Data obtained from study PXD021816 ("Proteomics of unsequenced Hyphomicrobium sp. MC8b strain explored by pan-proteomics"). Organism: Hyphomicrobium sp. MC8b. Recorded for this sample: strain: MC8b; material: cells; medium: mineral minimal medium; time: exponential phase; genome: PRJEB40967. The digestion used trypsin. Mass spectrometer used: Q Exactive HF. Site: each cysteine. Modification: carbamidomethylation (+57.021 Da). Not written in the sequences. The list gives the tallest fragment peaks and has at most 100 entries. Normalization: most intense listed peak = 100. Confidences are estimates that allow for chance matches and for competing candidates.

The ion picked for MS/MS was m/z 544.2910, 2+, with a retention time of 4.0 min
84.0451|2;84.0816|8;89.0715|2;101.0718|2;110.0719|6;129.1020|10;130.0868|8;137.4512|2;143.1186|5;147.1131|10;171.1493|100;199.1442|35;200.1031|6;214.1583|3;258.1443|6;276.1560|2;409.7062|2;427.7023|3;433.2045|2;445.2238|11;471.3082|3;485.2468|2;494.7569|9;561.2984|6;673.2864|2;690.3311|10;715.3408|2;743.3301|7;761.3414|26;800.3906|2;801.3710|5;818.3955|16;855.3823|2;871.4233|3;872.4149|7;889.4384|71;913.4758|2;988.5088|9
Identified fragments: 147.1131: y1, 276.1560: y2, 561.2984: y4, 818.3955: y6, 409.7062: y6^2+, 889.4384: y7, 445.2238: y7^2+, 988.5088: y8, 494.7569: y8^2+, 199.1442: b2, 129.1020: y1-18, 130.0868: y1-17, 258.1443: y2-18, 800.3906: y6-18, 801.3710: y6-17, 871.4233: y7-18, 872.4149: y7-17, 171.1493: a2, 200.1031: internal-AQ, 485.2468: internal-AQER, 84.0451: imm. E-18, 84.0816: imm. K-17, 101.0718: imm. Q
Proposed peptides:
* VVAQEREEK - 99%
Modifications: none
Chemical formula: C45H78N14O17
Calculated monoisotopic mass: 1086.5669 Da
Mass error: +0.5 ppm
Explained intensity: 81%
Bonds covered: 6 of 8
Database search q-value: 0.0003
From protein: Transcription termination/antitermination protein NusG (nusG, N0B5C7)
Residues the ladder does not order: Q4-E5, R6-E7